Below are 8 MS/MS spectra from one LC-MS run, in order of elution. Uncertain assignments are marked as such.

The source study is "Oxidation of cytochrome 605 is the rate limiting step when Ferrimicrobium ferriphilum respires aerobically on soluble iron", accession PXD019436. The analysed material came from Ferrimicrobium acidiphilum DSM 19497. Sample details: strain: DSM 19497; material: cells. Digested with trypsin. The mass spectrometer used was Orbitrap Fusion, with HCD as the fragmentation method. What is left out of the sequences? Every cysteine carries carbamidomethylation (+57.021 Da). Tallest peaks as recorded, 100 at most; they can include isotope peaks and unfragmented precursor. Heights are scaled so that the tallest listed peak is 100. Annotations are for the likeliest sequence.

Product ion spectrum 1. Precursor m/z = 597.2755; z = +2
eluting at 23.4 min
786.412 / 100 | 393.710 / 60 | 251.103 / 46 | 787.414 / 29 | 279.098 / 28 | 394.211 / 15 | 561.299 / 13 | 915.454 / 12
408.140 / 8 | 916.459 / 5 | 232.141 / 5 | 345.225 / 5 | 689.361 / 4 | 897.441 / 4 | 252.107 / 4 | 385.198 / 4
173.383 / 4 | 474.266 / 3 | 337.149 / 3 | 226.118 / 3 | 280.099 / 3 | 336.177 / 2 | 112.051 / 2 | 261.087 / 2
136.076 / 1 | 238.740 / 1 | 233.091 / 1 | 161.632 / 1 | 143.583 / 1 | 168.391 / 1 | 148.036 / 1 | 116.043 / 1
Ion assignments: -
Call: no peptide assigned

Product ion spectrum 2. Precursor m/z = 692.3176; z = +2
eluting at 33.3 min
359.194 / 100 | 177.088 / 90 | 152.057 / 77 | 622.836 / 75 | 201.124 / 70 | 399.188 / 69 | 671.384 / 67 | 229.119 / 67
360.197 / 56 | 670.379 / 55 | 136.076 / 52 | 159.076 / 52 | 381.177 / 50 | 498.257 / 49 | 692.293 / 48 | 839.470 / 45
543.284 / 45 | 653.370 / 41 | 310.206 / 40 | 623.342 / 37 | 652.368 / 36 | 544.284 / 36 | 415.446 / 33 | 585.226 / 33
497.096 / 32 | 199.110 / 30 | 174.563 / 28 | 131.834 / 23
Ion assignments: -
Call: no confident match

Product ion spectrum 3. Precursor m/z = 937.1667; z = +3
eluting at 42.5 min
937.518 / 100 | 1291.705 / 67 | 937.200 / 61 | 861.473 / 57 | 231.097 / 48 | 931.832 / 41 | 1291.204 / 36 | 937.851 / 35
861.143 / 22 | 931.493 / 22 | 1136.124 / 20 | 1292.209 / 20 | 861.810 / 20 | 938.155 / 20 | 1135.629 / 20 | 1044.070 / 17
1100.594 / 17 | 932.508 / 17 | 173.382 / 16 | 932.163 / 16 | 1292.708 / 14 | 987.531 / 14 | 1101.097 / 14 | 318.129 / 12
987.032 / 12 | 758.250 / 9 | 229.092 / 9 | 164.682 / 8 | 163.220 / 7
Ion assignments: y16^2 = 987.032; y19^2 +ALI = 1135.629; y22^2 +PDV = 1291.204; y22^3 = 861.143; b2 +NN = 229.092; b20-NH3^2 = 1100.594; prec-NH3^3 = 931.493; y22^3+i = 861.473; y22^3+2i = 861.810; prec-NH3^3+i = 931.832; prec-NH3^3+2i = 932.163; y16^2+i = 987.531; b20-NH3^2+i = 1101.097; y19^2+i = 1136.124; y22^2+i = 1291.705; y22^2+2i = 1292.209; y22^2+3i = 1292.708
Call: NNPDVALIVLLVDERPEEVTDFRR (60%)

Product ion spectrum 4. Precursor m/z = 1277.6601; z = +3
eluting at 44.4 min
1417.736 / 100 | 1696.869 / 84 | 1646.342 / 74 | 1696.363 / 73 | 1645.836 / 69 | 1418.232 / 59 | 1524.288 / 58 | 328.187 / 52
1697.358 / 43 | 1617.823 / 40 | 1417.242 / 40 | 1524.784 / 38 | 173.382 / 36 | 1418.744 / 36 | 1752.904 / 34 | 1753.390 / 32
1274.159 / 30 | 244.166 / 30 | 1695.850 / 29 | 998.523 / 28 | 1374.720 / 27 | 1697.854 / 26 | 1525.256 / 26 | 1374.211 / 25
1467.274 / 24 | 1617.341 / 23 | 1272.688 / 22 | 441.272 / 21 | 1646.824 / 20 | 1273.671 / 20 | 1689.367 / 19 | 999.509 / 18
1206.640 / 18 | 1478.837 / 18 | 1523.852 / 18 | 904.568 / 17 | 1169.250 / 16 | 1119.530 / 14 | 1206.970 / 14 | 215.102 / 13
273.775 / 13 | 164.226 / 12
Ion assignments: y2 +PK = 244.166; y24^2 = 1273.671; y27^2 +SSI = 1417.242; y33^2 = 1695.850; b2 +DV = 215.102; b3 +I = 328.187; b4 +I = 441.272; b10 = 998.523; y27^2+i = 1417.736; y27^2+2i = 1418.232; y27^2+3i = 1418.744; y33^2+i = 1696.363; y33^2+2i = 1696.869; y33^2+3i = 1697.358
Call: DVIITGGENVSSIEVEDALFQHPAVSEVAVIGVPDPK (60%)

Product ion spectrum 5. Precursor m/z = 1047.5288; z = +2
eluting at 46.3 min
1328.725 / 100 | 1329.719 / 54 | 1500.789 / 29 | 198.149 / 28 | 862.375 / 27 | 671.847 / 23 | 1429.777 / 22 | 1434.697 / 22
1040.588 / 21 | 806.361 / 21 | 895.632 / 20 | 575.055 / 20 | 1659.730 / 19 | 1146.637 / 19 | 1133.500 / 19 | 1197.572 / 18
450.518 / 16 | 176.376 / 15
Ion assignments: y12 = 1328.725; y13 +T = 1429.777; y14 +A = 1500.789; y12+i = 1329.719
Call: FSVMEATPDLLQLTSNTAR (60%)

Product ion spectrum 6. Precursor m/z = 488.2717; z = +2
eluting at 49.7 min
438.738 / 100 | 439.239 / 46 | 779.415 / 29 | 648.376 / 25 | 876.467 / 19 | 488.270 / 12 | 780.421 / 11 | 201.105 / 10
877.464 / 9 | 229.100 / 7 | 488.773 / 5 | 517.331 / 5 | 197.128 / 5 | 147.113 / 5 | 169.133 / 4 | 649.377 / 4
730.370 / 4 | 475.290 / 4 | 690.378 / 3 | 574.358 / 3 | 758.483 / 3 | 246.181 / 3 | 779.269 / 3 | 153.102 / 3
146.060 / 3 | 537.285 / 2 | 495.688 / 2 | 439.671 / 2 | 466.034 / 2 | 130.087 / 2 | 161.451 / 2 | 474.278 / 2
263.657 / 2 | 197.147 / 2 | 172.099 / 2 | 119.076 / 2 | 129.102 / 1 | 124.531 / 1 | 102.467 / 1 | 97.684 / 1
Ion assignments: -
Call: unknown

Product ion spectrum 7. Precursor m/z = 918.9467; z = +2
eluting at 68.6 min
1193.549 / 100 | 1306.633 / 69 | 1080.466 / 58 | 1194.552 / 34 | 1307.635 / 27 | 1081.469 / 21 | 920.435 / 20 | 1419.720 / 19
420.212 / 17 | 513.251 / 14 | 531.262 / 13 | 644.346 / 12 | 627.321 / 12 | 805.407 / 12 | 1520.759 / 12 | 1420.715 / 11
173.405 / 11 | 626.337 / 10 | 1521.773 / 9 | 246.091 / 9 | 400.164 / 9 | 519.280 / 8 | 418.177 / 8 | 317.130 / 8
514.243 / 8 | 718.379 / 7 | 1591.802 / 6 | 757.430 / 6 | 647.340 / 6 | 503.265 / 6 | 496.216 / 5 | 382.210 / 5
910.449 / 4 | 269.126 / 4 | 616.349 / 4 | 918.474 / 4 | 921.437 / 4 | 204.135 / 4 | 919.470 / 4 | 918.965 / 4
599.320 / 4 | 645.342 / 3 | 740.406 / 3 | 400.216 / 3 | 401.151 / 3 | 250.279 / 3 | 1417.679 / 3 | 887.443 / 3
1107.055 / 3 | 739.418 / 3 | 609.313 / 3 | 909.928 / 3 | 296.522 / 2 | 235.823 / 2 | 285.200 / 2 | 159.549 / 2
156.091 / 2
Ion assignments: -
Call: unidentified

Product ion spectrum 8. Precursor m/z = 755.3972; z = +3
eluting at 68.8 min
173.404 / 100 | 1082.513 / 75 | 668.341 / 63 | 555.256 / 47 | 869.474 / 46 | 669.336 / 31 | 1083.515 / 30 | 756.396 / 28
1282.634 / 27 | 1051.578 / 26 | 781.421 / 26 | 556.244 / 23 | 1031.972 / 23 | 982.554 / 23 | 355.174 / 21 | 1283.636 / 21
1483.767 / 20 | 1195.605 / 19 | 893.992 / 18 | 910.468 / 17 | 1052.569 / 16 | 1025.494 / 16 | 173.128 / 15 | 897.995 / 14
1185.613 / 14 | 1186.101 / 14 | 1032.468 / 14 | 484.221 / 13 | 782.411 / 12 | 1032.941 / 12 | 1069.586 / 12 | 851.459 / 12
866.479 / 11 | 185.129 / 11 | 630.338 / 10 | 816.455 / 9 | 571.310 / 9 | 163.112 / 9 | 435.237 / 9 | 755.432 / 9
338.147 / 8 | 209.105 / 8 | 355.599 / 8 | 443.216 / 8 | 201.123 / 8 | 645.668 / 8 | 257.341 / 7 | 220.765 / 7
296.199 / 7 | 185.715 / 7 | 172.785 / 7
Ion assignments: -
Call: none found
Seems to contain ions of: LAESGIGQLLSLGDQILAEHAQ (3+, m/z 755.07): b2 = 185.129; y3 = 355.174; y5 = 555.256; b6 = 571.310; y6 = 668.341; y7 = 781.421; b9 = 869.474; b10 = 982.554; b11 = 1069.586